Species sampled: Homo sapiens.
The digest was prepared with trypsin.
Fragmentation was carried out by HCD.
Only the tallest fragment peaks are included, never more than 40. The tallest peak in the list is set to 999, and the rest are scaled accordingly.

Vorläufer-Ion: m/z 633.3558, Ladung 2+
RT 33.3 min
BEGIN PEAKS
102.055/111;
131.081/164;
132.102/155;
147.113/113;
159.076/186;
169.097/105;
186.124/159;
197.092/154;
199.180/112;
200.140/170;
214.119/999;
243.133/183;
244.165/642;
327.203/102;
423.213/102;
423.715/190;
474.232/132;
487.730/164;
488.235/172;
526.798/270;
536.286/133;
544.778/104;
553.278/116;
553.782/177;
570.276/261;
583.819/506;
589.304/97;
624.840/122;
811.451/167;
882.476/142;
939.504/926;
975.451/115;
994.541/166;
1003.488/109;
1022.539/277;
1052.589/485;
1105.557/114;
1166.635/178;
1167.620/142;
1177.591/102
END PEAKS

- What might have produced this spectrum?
  VNLGAFRTYPK - very strong

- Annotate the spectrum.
  y1 (147.11), a2 (186.12), b2-NH3 (197.09), b2 (214.12), y2 (244.17), b3 (327.20), y9^2+ (526.80), y10^2+ (583.82), p-NH3^2+ (624.84), y6 (811.45), y7 (882.48), y8 (939.50), a9 (994.54), b9 (1022.54), y9 (1052.59), y10 (1166.64)

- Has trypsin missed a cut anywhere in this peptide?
  Cleavage did not occur after R7; the total is 1.

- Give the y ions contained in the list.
  y1, y2, y6, y7, y8, y9 and y10.

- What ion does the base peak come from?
  m/z 214.119 is identified as b2, representing the first 2 residues (VN), charge 1+.